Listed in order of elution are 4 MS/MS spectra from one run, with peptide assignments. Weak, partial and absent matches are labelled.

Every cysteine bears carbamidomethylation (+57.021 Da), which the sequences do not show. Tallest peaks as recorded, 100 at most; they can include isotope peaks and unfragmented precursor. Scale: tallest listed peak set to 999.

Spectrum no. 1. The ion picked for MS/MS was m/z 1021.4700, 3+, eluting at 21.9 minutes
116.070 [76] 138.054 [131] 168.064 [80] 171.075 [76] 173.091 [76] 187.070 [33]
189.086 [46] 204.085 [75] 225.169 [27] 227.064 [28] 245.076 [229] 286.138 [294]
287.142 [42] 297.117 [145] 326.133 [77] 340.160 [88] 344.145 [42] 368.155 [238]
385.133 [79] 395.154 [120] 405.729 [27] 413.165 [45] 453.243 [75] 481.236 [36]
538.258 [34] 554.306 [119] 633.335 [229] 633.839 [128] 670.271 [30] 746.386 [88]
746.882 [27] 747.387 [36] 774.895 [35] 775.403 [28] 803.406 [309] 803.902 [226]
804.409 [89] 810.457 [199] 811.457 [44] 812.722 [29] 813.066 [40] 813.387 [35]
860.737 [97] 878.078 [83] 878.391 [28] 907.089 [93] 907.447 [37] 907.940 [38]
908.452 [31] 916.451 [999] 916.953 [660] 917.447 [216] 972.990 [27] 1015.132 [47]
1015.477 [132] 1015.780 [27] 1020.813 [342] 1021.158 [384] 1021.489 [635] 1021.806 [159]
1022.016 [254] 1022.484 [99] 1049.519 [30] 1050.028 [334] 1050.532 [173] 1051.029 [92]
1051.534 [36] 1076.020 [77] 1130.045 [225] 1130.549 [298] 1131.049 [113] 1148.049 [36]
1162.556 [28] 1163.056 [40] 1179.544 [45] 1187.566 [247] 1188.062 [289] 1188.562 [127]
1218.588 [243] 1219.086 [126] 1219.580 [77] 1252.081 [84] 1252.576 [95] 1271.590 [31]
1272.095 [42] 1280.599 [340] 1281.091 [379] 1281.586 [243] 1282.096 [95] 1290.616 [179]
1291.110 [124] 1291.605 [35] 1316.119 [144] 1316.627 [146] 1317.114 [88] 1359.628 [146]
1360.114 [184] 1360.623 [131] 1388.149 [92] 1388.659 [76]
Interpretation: EDVSAGEDCGPLPEGGPEPRSDGAKPGPRE (uncertain, 60%); else something else (uncertain, 40%)
Fragment ions: 227.064 -> b2-H2O; 245.076 -> b2; 326.133 -> b3-H2O; 344.145 -> b3; 413.165 -> b4-H2O; 538.258 -> y5-NH3; 670.271 -> b7-H2O; 907.089 -> y27+++; 1015.477 -> p-H2O+++; 1015.780 -> p-NH3+++; 1179.544 -> y23-NH3++

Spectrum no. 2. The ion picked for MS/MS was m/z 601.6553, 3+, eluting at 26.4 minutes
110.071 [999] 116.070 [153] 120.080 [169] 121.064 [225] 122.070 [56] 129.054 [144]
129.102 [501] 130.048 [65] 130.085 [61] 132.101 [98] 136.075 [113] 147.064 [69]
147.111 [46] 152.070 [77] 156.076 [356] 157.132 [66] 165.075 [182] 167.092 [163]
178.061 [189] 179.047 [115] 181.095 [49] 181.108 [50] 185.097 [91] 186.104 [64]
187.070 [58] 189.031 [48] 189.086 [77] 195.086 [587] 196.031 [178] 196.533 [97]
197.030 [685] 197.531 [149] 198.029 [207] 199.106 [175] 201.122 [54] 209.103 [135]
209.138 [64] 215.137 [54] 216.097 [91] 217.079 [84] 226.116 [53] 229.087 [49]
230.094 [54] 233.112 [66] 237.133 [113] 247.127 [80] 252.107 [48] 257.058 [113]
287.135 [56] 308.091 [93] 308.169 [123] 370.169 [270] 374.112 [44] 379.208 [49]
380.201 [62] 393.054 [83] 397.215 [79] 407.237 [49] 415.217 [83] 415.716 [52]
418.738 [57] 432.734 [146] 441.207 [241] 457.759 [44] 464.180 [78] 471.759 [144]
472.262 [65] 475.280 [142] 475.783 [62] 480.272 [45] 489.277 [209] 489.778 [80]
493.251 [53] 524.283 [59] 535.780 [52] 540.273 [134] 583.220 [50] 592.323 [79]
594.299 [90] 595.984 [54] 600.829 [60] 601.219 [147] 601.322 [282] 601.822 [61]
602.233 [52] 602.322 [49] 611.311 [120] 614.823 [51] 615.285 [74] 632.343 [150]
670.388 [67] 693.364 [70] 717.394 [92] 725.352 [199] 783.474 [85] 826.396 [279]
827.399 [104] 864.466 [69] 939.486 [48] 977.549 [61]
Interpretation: GHGKKVADALTNAVAHVD (secure, 99%)
PTMs: none
Intensity explained: 37%
Order not shown by the fragments: G1-H2, K5-D8, V17-D18
Fragment ions: 110.071 -> immonium H; 167.092 -> a2; 195.086 -> b2; 233.112 -> y2; 252.107 -> b3; 287.135 -> int. TNA; 308.169 -> int. VAH; 370.169 -> y3; 379.208 -> int. AVAH; 380.201 -> b4; 397.215 -> b8++; 407.237 -> int. VAHV; 432.734 -> b9++; 441.207 -> y4; 480.272 -> b10-H2O++; 489.277 -> b10++; 489.778 -> b10++ iso1; 540.273 -> y5; 595.984 -> p-NH3+++; 611.311 -> y6; 632.343 -> b13++; 717.394 -> b15++; 725.352 -> y7; 826.396 -> y8; 827.399 -> y8 iso1; 864.466 -> b9; 939.486 -> y9; 977.549 -> b10

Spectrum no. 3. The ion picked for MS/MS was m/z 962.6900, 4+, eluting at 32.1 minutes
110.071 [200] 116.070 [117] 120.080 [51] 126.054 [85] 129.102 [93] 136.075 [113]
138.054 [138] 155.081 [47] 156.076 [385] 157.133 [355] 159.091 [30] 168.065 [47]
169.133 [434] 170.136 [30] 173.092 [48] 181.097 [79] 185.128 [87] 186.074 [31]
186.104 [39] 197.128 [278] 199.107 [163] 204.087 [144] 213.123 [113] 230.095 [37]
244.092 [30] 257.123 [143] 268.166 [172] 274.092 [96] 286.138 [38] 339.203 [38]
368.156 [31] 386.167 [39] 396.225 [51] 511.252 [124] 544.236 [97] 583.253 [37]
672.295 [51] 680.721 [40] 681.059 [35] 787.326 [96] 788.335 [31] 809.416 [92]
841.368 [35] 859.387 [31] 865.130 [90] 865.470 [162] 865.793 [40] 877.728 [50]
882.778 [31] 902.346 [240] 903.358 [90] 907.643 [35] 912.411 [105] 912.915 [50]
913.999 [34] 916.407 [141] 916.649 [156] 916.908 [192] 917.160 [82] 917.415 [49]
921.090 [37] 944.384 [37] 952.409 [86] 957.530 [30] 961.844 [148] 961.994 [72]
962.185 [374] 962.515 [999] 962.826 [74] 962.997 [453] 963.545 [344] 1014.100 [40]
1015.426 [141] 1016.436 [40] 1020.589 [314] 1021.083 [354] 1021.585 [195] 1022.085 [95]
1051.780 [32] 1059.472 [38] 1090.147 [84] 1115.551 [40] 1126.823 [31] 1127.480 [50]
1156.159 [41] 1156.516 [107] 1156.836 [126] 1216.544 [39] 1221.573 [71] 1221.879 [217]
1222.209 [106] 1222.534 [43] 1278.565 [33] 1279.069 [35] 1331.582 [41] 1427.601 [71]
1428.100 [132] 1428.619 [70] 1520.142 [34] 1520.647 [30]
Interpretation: AIPVAQDLNAPSDWDSRGKDSYETSQLDDQSAETH as its M+1 isotope (probable, 90%)
PTMs: none
Intensity explained: 26%
Order not shown by the fragments: A1-I2, P3-V4, A5-L8, N9-A10, P11-D15, S16-E23, T24-Q26, S31-A32
Fragment ions: 110.071 -> immonium H; 136.075 -> immonium Y; 156.076 -> y1; 157.133 -> a2; 159.091 -> immonium W; 185.128 -> b2; 257.123 -> y2; 268.166 -> int. PVA; 368.156 -> y3-H2O; 386.167 -> y3; 396.225 -> int. PVAQ; 511.252 -> int. PVAQD; 544.236 -> y5; 672.295 -> y6; 787.326 -> y7; 788.335 -> y7 iso1; 902.346 -> y8; 916.407 -> y33++++; 1015.426 -> y9; 1016.436 -> y9 iso1; 1127.480 -> y20++; 1156.159 -> y31+++; 1331.582 -> y12; 1427.601 -> y25++; 1428.100 -> y25++ iso1; 1520.142 -> y27++; 1520.647 -> y27++ iso1

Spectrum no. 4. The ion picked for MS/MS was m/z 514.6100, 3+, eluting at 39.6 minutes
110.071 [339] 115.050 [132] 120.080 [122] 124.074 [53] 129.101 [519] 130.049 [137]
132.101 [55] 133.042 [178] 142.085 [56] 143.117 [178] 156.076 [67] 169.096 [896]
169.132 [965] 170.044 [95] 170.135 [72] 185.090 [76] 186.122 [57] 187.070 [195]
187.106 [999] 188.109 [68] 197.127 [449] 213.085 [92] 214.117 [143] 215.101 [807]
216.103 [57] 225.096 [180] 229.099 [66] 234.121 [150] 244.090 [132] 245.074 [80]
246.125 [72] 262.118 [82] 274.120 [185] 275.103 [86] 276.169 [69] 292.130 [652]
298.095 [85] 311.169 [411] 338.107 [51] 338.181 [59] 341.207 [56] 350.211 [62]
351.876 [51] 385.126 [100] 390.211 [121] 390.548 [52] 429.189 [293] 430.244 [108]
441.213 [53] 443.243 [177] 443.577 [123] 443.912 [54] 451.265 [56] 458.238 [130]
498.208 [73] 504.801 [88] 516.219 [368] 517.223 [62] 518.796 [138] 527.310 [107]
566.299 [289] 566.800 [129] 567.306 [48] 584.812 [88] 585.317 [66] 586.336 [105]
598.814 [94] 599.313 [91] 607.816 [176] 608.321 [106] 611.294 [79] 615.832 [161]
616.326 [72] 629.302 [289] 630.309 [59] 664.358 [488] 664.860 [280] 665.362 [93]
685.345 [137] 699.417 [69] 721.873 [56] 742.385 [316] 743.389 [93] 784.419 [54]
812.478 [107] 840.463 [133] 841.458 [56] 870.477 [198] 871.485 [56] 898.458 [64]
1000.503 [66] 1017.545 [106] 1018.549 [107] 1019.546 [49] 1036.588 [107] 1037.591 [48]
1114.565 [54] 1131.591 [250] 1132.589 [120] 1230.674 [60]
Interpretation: VDPVNFKLLSHCL (secure, 99%)
PTMs: only the fixed ones
Intensity explained: 69%
Order not shown by the fragments: none
Fragment ions: 110.071 -> immonium H; 120.080 -> immonium F; 132.101 -> y1; 133.042 -> immonium C(cam); 169.132 -> int. PV-CO; 170.135 -> int. PV-CO iso1; 185.090 -> int. DP-CO; 186.122 -> int. VN-CO; 187.106 -> a2; 188.109 -> a2 iso1; 197.127 -> int. PV; 213.085 -> int. DP; 214.117 -> int. VN; 215.101 -> b2; 216.103 -> b2 iso1; 225.096 -> int. SH; 234.121 -> int. NF-CO; 262.118 -> int. NF; 274.120 -> y2-H2O; 276.169 -> int. FK; 292.130 -> y2; 298.095 -> int. HC; 311.169 -> int. PVN; 338.181 -> int. LSH; 385.126 -> int. SHC; 390.211 -> int. NFK; 429.189 -> y3; 443.243 -> y11+++; 443.577 -> y11+++ iso1; 443.912 -> y11+++ iso2; 451.265 -> int. LLSH; 458.238 -> int. PVNF; 498.208 -> y4-H2O; 516.219 -> y4; 517.223 -> y4 iso1; 566.299 -> y9++; 566.800 -> y9++ iso1; 567.306 -> y9++ iso2; 611.294 -> y5-H2O; 615.832 -> y10++; 629.302 -> y5; 630.309 -> y5 iso1; 664.358 -> y11++; 664.860 -> y11++ iso1; 665.362 -> y11++ iso2; 699.417 -> int. PVNFKL; 721.873 -> y12++; 742.385 -> y6; 743.389 -> y6 iso1; 870.477 -> y7; 871.485 -> y7 iso1; 1017.545 -> y8; 1018.549 -> y8 iso1; 1019.546 -> y8 iso2; 1114.565 -> y9-NH3; 1131.591 -> y9; 1132.589 -> y9 iso1

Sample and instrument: Species: Homo sapiens. Experimental condition: material: urine; clinical group: healthy; extract: endogenous peptide fraction (ultrafiltrate); fraction: fraction 7-9; method: LC-MS/MS, Q Exactive. Fragmentation: HCD.